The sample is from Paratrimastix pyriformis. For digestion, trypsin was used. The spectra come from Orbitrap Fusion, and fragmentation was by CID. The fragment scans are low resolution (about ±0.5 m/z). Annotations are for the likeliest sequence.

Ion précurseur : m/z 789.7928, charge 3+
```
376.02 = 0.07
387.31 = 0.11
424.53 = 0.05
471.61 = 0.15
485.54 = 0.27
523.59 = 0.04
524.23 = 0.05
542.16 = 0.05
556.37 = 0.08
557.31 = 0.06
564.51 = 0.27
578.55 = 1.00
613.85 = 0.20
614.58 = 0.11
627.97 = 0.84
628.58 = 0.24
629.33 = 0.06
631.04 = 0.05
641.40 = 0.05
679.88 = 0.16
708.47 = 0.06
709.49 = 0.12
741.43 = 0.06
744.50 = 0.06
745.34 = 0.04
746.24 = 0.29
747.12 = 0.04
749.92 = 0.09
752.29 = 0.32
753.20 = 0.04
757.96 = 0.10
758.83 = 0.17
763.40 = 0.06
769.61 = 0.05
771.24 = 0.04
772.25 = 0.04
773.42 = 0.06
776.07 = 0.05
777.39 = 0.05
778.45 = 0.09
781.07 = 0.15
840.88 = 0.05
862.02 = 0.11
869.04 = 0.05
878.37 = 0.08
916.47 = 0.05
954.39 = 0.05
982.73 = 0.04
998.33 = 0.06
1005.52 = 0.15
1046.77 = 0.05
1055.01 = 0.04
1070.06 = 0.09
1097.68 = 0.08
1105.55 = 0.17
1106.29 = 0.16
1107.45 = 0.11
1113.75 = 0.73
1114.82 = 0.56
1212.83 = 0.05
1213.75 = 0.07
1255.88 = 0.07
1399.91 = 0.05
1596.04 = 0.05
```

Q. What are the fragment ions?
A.
614.58  y6
1113.75  y10
1212.83  y11
1005.52  y16++
773.42  b3
387.31  b3++
485.54  b5++
578.55  b6++
627.97  b7++
679.88  b14+++
1055.01  b15++
746.24  b16+++
1114.82  y10 M+1

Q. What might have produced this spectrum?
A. [TMT6plex]-EGK[TMT6plex]PVWVPFVRPGEAQL (very strong, 99%)